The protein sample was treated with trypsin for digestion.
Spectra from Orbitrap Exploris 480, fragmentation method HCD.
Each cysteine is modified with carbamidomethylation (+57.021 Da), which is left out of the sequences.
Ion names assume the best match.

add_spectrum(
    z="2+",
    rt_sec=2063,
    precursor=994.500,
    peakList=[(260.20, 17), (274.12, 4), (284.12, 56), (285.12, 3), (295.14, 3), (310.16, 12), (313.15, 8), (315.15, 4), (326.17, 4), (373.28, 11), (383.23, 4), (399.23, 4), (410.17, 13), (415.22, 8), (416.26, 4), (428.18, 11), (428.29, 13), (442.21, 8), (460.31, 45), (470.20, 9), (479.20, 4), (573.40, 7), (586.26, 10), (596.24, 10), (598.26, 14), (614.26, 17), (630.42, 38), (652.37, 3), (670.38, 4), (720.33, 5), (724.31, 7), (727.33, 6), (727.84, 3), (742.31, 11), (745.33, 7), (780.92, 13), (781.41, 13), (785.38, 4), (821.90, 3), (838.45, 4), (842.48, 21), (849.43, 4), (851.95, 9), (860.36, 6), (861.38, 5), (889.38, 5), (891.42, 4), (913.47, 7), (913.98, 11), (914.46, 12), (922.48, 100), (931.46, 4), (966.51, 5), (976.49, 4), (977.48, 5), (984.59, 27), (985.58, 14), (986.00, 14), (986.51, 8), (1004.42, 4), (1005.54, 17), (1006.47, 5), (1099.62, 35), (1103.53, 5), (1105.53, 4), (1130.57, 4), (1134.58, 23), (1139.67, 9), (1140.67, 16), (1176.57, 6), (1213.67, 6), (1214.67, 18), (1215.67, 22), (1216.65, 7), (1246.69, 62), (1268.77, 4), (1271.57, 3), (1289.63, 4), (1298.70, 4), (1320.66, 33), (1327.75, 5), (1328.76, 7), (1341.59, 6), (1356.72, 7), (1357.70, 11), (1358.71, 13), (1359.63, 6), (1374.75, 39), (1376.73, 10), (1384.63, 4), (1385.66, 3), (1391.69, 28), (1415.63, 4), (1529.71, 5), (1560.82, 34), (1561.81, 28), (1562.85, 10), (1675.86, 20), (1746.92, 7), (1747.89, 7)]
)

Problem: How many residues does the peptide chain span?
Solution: It has 16 residues.

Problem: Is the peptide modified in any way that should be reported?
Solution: Yes. Modification list: biotinylation on K10.

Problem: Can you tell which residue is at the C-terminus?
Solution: K (lysine).

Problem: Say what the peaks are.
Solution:
  260.20 y2
  284.12 int PAD
  295.14 b4-H2O
  313.15 b4
  315.15 int WQ
  373.28 y3
  410.17 b5-H2O
  428.18 b5
  460.31 y4
  470.20 int PADW
  573.40 y5
  596.24 b6-H2O
  598.26 int PADWQ
  614.26 b6
  630.42 y6
  724.31 b7-H2O
  742.31 b7
  745.33 int QFDK[Biotin]
  780.92 y11^2+
  781.41 y11^2+ iso1
  889.38 b8
  913.47 y14-H2O^2+
  913.98 y14-H2O^2+ iso1
  922.48 y14^2+
  984.59 y7
  986.00 precursor-NH3^2+
  1004.42 b9
  1099.62 y8
  1246.69 y9
  1357.70 y10-NH3
  1358.71 y10-NH3 iso1
  1374.75 y10
  1560.82 y11
  1675.86 y12

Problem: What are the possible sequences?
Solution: GSPADWQFDK[Biotin]GISLIK (strong, 90%)